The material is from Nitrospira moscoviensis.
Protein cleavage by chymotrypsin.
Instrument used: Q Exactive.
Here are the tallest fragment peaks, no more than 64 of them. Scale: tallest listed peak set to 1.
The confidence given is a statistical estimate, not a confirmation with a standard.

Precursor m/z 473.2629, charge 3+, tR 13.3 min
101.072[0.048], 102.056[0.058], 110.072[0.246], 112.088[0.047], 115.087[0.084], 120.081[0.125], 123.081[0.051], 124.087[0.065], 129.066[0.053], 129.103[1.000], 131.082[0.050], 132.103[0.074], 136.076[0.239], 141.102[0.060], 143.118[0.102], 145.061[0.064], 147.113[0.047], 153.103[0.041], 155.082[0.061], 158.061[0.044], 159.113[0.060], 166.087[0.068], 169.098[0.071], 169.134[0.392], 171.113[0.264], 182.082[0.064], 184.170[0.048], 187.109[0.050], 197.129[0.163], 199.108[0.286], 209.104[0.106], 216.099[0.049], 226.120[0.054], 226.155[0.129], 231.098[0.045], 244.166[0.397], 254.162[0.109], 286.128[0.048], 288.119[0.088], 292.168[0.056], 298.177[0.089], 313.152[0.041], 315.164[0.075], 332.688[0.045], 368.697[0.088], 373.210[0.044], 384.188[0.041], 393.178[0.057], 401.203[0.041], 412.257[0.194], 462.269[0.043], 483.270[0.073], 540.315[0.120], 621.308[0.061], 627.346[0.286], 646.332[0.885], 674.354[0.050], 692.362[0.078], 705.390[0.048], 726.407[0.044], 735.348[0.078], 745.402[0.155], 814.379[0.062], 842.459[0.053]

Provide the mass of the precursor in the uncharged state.
First m/z − 1.00728, then × 3: 1416.767 Da.

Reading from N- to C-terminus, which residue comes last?
K, lysine.

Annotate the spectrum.
- y1 +K, 147.113
- y2 +P, 244.166
- y4 +PA, 412.257
- y6 +GA, 540.315
- y7 +S, 627.346
- b2 +YK, 292.168
- b6, 692.362
- y1-H2O, 129.103
- y2-H2O, 226.155
- y3-NH3, 298.177
- b6-H2O, 674.354
- internal SGA, 216.099
- internal GAP, 226.120
- internal TEG, 288.119
- internal SGAP, 313.152
- internal VSGA, 315.164
- internal TEGI, 401.203
- E immonium, 102.056
- Y immonium, 136.076

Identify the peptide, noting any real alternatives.
YKTEGIVSGAPAPK (0.99)

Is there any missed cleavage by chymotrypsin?
Count: 1. Location: after Y1.

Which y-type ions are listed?
y1, y2, y4, y6 and y7.

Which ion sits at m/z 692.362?
The signal at m/z 692.362 corresponds to b6, namely the first 6 residues (YKTEGI), charge 1+.

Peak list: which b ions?
b2 and b6.